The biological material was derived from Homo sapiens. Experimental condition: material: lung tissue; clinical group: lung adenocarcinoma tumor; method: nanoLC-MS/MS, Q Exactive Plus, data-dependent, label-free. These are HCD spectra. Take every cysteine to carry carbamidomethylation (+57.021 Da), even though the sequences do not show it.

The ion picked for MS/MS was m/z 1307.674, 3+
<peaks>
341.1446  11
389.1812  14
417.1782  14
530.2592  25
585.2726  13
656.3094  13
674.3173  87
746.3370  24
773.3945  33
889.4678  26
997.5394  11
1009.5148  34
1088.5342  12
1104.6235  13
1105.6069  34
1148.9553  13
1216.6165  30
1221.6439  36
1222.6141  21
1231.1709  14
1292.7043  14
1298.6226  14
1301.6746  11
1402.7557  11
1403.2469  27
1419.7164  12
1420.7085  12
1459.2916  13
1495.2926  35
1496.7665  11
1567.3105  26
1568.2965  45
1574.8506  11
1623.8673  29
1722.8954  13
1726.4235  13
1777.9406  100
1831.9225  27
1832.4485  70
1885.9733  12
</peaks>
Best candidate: ASVPDGFLSELTQQLAQATGKPPQYIAVHVVPDQLMA selected as M+1
How sure: 40%
Next best: ASVPDGFLSELTQQ[+0.9840]LAQATGKPPQYIAVHVVPDQLMA (15%); ASVPDGFLSELTQ[+0.9840]QLAQATGKPPQYIAVHVVPDQLMA (15%); ASVPDGFLSELTQQLAQ[+0.9840]ATGKPPQYIAVHVVPDQLMA (15%)
Source protein: Macrophage migration inhibitory factor (MIF, P14174)
Residues: 13-49
Measured neutral mass: 3920.000 Da (M+1 peak)
Annotated peaks (top candidate):
ion	m/z
y16	1777.9406
b7	674.3173
y34 3+	1221.6439
y9	1009.5148
y7	773.3945
b31 2+	1623.8673
y26 2+ M+1	1403.2469
y16 2+	889.4678
y29 2+	1567.3105
int(PDGFL)	530.2592
int(PDGF)	417.1782
int(PQY)	389.1812
y12	1292.7043
b7-H2O	656.3094
int(PDQLM)	585.2726
y27 2+	1459.2916
int(PDQ)	341.1446
y26 2+	1402.7557
p-NH3 3+	1301.6746